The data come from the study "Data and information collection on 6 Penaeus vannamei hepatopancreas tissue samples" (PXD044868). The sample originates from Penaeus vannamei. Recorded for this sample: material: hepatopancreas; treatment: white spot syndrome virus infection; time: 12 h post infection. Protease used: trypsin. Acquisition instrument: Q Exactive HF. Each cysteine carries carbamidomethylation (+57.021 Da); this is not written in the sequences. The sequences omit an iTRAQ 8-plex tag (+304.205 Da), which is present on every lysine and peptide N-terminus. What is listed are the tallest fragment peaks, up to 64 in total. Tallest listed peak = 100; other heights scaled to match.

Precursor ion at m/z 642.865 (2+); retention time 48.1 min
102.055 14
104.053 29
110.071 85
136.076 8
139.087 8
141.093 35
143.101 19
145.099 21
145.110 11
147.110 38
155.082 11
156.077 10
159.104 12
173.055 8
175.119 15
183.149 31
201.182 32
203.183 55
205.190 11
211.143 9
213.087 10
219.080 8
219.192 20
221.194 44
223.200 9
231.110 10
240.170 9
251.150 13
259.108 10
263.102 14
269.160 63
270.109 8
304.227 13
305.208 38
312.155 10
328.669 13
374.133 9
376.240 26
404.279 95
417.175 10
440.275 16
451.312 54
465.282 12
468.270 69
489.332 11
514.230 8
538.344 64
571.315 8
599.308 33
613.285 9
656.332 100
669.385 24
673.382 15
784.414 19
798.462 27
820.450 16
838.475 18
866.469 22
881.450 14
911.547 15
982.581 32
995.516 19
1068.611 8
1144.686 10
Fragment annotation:
* 269.160 = y2+ +HL
* 465.282 = y4+ +PV
* 881.450 = y8+
* 404.279 = b1+ +V
* 673.382 = b4+ +PGD
* 820.450 = b5+ +F
* 251.150 = y2-H2O+
* 270.109 = internal PGD
* 417.175 = internal PGDF
* 514.230 = internal PGDFP
* 110.071 = H immonium
Candidate: VPGDFPVHL (0.98)
Molecular formula: C54[13C]7H93N14[15N]O15; Matched intensity: 22%; Bonds covered: 4 of 8; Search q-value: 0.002; Organism: Penaeus vannamei; Residues whose order the peaks leave open: P2-D4, P6-V7, H8-L9